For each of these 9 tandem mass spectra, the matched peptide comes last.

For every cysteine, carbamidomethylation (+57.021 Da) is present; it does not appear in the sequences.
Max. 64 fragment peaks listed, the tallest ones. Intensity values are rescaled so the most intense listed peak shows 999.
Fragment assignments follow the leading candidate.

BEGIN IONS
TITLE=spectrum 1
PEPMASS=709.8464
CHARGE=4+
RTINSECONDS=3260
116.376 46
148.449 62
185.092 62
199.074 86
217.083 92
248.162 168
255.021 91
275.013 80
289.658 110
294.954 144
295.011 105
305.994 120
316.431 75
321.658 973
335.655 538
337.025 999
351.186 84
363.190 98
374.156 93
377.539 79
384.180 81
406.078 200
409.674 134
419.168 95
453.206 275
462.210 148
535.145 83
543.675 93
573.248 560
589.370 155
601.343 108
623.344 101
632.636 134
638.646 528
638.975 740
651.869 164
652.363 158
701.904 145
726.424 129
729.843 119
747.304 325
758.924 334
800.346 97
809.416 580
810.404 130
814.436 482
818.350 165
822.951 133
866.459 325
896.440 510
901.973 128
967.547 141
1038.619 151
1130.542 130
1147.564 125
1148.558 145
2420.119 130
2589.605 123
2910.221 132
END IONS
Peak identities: 589.37 y5; 601.34 y10++; 651.87 y11++; 726.42 y6; 747.30 b7; 758.92 y13++; 800.35 b8-H2O; 814.44 y14-NH3++; 818.35 b8; 822.95 y14++; 866.46 y15++; 901.97 y16++; 1038.62 y9
Match: QMDTEAAASEASQDVTYAQLHSLTLR (confidence 90%)

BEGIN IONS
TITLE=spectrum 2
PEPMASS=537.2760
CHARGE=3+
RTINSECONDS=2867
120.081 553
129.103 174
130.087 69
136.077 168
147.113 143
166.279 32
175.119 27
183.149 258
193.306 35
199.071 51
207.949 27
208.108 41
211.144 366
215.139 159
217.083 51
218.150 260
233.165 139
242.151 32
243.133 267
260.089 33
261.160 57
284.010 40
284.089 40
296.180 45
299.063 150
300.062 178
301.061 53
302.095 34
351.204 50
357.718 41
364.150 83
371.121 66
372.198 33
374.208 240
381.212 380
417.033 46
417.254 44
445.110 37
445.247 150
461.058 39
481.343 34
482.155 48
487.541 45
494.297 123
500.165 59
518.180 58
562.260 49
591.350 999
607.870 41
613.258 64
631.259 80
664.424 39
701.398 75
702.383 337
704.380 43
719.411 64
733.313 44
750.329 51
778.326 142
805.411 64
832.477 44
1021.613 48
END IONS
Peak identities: 120.08 F immonium; 129.10 y1-H2O; 130.09 y1-NH3; 136.08 Y immonium; 147.11 y1; 183.15 internal PL-CO; 199.07 internal SE-H2O; 211.14 internal PL; 215.14 a2; 217.08 internal SE; 218.15 y2; 233.17 internal FL-CO; 242.15 internal LQ; 243.13 b2; 260.09 internal GDS; 261.16 internal FL; 284.09 internal EGD-H2O; 296.18 y5++; 302.10 internal EGD; 364.15 internal SEF; 374.21 internal PLY; 381.21 y3; 445.25 internal PLYA; 494.30 y4; 591.35 y5; 613.26 b6-H2O; 631.26 b6; 702.38 y6-NH3; 719.41 y6; 750.33 a7; 778.33 b7; 805.41 prec++
Match: LEGDSEFLQPLYAK (confidence 99%)

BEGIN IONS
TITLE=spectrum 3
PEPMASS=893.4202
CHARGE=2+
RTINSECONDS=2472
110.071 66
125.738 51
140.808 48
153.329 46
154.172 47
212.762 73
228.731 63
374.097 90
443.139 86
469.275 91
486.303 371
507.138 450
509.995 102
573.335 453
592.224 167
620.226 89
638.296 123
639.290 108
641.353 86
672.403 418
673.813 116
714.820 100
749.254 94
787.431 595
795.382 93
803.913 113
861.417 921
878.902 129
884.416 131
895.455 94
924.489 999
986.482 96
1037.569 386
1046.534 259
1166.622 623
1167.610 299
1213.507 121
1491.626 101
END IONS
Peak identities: 110.07 H immonium; 374.10 b3-H2O; 443.14 b4-CH4SO; 469.28 y4-NH3; 486.30 y4; 507.14 b4; 573.34 y5; 592.22 a5; 620.23 b5; 672.40 y6; 787.43 y7; 861.42 prec-CH4SO++; 884.42 prec-H2O++; 924.49 y8; 1037.57 y9; 1166.62 y10; 1213.51 b10
Match: DEM(ox)DIELHDVSPITR (confidence 99%)

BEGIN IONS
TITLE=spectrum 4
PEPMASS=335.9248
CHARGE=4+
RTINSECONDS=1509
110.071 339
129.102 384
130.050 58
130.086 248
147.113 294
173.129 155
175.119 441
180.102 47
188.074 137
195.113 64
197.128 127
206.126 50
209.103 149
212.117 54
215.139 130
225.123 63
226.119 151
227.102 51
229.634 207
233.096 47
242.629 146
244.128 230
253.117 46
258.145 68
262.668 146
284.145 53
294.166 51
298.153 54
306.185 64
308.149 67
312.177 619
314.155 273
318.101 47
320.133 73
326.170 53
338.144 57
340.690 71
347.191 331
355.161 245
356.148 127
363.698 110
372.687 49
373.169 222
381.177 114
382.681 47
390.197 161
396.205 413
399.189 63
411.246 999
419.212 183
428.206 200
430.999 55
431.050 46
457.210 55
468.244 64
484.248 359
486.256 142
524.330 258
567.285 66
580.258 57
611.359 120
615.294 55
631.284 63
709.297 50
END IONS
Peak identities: 110.07 H immonium; 175.12 y1; 206.13 y3++; 226.12 b2-H2O; 227.10 b2-NH3; 244.13 b2; 262.67 y4++; 294.17 y2-H2O; 306.19 y5++; 308.15 b5++; 312.18 y2; 355.16 b3-H2O; 356.15 b3-NH3; 363.70 y6++; 373.17 b3; 411.25 y3; 419.21 y7-H2O++; 457.21 b8-NH3++; 468.24 b4-H2O; 486.26 b4; 524.33 y4; 611.36 y5; 615.29 b5
Match: KDEIEN(deam)SIVHR (confidence 99%)

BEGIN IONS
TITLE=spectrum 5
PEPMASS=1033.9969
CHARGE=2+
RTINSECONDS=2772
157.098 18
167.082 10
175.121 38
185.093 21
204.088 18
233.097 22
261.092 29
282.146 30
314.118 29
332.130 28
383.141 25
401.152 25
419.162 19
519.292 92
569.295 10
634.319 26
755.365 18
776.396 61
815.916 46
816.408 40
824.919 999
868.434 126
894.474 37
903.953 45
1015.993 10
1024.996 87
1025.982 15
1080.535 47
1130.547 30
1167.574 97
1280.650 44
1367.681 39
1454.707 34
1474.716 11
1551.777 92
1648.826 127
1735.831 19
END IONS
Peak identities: 157.10 internal SP-CO; 167.08 internal SP-H2O; 175.12 y1; 185.09 internal SP; 233.10 a2; 261.09 b2; 282.15 internal SPP; 314.12 b3-H2O; 332.13 b3; 401.15 b4-H2O; 419.16 b4; 519.29 y4; 569.30 internal PPSSLS; 634.32 y5; 776.40 y14++; 815.92 y15-H2O++; 816.41 y15-NH3++; 824.92 y15++; 868.43 y16++; 894.47 y7; 903.95 y17++; 1025.00 prec-H2O++; 1080.54 y9; 1167.57 y10; 1280.65 y11; 1367.68 y12; 1551.78 y14; 1648.83 y15
Match: EMASPPSSLSGEFLDTKDR (confidence 99%)

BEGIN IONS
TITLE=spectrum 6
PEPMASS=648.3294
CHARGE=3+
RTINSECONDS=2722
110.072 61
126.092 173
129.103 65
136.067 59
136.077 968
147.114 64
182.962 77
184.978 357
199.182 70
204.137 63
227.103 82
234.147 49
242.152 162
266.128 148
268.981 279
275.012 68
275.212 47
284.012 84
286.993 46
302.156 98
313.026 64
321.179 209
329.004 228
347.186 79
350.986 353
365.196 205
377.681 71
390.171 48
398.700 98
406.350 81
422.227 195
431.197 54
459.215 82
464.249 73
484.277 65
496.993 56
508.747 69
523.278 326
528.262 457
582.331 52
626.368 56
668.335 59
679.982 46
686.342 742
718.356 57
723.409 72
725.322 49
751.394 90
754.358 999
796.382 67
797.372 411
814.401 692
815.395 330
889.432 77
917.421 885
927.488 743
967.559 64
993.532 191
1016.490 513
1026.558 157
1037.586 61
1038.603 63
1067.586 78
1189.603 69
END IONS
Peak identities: 110.07 H immonium; 129.10 y1-H2O; 136.08 Y immonium; 147.11 y1; 227.10 internal PE; 234.15 y2; 242.15 internal IQ; 266.13 b2; 321.18 y3; 347.19 b3-H2O; 365.20 b3; 377.68 b6++; 390.17 internal YPE; 398.70 y7-H2O++; 422.23 y4; 459.22 b7++; 464.25 y8++; 508.75 b8++; 523.28 y5; 528.26 b4; 668.34 y6-H2O; 686.34 y6; 754.36 b6; 796.38 y7-H2O; 797.37 y7-NH3; 814.40 y7; 889.43 a7; 917.42 b7; 927.49 y8; 1016.49 b8; 1026.56 y9
Match: HQVYPEYVIQYTTSSK (confidence 99%)

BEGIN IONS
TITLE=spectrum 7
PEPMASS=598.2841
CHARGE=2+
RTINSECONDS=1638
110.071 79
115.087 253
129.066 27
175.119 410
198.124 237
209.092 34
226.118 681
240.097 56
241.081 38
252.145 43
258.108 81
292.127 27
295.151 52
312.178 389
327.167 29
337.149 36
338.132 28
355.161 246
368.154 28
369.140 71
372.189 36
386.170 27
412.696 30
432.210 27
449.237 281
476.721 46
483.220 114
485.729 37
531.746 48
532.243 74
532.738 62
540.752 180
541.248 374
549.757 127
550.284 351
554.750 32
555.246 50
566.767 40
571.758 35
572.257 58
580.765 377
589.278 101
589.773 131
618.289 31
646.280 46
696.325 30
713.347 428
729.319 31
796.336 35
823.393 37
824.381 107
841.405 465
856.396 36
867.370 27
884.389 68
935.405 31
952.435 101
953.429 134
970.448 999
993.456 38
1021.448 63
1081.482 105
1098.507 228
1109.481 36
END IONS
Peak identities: 110.07 H immonium; 175.12 y1; 198.12 a2; 209.09 b2-NH3; 226.12 b2; 240.10 internal QE-H2O; 258.11 internal QE; 292.13 internal QY; 295.15 y2-NH3; 312.18 y2; 327.17 a3; 337.15 b3-H2O; 338.13 b3-NH3; 355.16 b3; 368.15 internal QEQ-H2O; 386.17 internal QEQ; 412.70 y6-NH3++; 432.21 y3-NH3; 449.24 y3; 476.72 y7-H2O++; 483.22 b4; 485.73 y7++; 540.75 y8-H2O++; 541.25 y8-NH3++; 549.76 y8++; 550.28 y4; 589.28 prec-H2O++; 589.77 prec-NH3++; 618.29 a5; 646.28 b5; 696.33 y5-NH3; 713.35 y5; 729.32 b6-H2O; 823.39 y6-H2O; 824.38 y6-NH3; 841.41 y6; 856.40 a7; 867.37 b7-NH3; 884.39 b7; 952.44 y7-H2O; 953.43 y7-NH3; 970.45 y7; 993.46 a8; 1021.45 b8; 1081.48 y8-NH3; 1098.51 y8
Match: PQEQYTHHR (confidence 99%)

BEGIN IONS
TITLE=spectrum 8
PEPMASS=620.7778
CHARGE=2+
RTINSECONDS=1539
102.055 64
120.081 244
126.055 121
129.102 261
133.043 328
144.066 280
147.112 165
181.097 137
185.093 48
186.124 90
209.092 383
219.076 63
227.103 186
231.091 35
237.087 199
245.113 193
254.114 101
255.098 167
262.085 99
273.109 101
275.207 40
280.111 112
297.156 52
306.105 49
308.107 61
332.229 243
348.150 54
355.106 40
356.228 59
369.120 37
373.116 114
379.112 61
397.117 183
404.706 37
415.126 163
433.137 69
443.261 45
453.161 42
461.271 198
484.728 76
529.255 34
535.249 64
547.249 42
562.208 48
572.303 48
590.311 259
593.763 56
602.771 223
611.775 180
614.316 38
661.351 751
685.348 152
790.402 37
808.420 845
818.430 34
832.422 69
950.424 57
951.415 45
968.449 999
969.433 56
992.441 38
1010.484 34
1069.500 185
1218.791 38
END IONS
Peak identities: 102.06 E immonium; 120.08 F immonium; 129.10 y1-H2O; 133.04 C(cam) immonium; 144.07 a1; 147.11 y1; 186.12 internal GK; 245.11 a2; 255.10 b2-H2O; 262.09 internal TC; 273.11 b2; 275.21 y2; 280.11 internal CF-CO; 308.11 internal CF; 332.23 y3; 415.13 b3-H2O; 433.14 b3; 443.26 y4-H2O; 461.27 y4; 484.73 y8++; 535.25 y9++; 572.30 y5-H2O; 590.31 y5; 611.78 prec-H2O++; 661.35 y6; 790.40 y7-H2O; 808.42 y7; 951.42 y8-NH3; 968.45 y8; 1069.50 y9
Match: (ac)-ETCFAEEGKK (confidence 99%)

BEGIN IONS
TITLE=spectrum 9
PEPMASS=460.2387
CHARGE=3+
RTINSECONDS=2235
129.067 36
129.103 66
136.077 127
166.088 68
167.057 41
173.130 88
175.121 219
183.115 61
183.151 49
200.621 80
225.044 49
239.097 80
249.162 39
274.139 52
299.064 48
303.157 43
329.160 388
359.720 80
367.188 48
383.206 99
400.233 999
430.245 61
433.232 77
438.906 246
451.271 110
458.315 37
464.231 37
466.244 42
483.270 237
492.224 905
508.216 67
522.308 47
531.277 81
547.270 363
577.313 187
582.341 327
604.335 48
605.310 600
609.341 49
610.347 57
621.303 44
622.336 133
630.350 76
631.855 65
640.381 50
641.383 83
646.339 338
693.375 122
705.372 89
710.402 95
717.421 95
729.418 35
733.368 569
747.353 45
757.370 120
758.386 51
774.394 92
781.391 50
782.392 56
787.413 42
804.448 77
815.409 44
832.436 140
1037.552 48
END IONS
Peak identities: 136.08 Y immonium; 175.12 y1; 200.62 y3++; 274.14 y4++; 303.16 b5++; 329.16 b3; 367.19 b6++; 383.21 y3-NH3; 400.23 y3; 438.91 prec-CH4SO+++; 464.23 a4; 483.27 y4-CH4SO; 492.22 b4; 547.27 y4; 577.31 a5; 582.34 y5-CH4SO; 605.31 b5; 646.34 y5; 705.37 a6; 710.40 y6-CH4SO; 733.37 b6; 757.37 y6-NH3; 774.39 y6; 804.45 a7; 815.41 b7-NH3; 832.44 b7
Match: RGDYLQVM(ox)PQR (confidence 99%)

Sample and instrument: The sample comes from Homo sapiens. The proteins had been digested by trypsin. The fragments were produced by HCD.